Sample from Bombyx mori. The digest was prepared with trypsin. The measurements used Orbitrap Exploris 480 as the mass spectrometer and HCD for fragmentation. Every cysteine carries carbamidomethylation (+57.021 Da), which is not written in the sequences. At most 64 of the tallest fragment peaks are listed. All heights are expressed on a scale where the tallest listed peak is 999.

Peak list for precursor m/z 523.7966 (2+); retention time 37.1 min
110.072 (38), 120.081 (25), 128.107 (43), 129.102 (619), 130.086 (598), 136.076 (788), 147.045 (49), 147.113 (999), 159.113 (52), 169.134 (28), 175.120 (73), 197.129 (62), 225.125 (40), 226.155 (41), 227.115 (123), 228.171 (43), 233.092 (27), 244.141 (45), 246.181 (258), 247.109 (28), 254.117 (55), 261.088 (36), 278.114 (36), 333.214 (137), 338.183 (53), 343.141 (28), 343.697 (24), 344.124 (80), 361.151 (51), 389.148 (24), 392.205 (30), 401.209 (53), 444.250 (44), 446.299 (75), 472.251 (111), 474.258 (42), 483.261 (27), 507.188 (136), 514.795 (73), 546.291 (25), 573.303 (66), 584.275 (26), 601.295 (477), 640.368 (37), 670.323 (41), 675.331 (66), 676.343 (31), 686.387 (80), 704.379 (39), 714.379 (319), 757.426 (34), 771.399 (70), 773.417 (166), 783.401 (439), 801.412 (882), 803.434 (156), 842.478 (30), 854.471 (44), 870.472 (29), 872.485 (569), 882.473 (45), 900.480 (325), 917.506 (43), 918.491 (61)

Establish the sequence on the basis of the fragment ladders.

A precursor at m/z 523.7966 with charge 2+ means a neutral mass of 1045.579 Da.

y ions read from the C-terminal end; the starting point is water plus a proton (19.018):
y1 147.113: +128.095 = K
y2 246.181: +99.068 = V
y3 333.214: +87.033 = S
y4 446.299: +113.085 = L/I
y6 704.379: +258.080 = perhaps E + E
Final y -> MH+: 342.21 = an unresolved gap

Take a proton (1.007) as the start and read the b series from the N-terminus:
b2 244.141: +243.134 = a gap that could be D + K, or R + S
b4 472.251: +228.110 = a gap that could be D + L/I, or E + V, or M + P
b5 601.295: +129.044 = E
b6 714.379: +113.084 = L/I
b7 801.412: +87.033 = S
b8 900.480: +99.068 = V
From: last b ion; to: whole peptide (MH+ - H2O); difference: 128.10 = K

The complement of y 704.379 lies 99.07 from b 244.141: V
The complement of y 704.379 lies 129.04 from b 472.251: E

The steps fix <gap 243.134>VEELSVK, where a mass stands for residues that they leave open. I and L are not distinguished.

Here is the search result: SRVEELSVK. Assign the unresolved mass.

The gap of 243.134 is SR, calculated 243.133.
The whole peptide comes to 1045.577 Da, against 1045.579 measured.

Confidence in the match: 99%
Labelled peaks: 129.102 (y1-H2O) | 130.086 (y1-NH3) | 147.113 (y1) | 227.115 (b2-NH3) | 228.171 (y2-H2O) | 244.141 (b2) | 246.181 (y2) | 333.214 (y3) | 392.205 (b7-H2O^2) | 401.209 (b7^2) | 446.299 (y4) | 472.251 (b4) | 514.795 (precursor-H2O^2) | 573.303 (a5) | 601.295 (b5) | 686.387 (a6) | 704.379 (y6) | 714.379 (b6) | 773.417 (a7) | 783.401 (b7-H2O) | 801.412 (b7) | 872.485 (a8) | 882.473 (b8-H2O) | 900.480 (b8)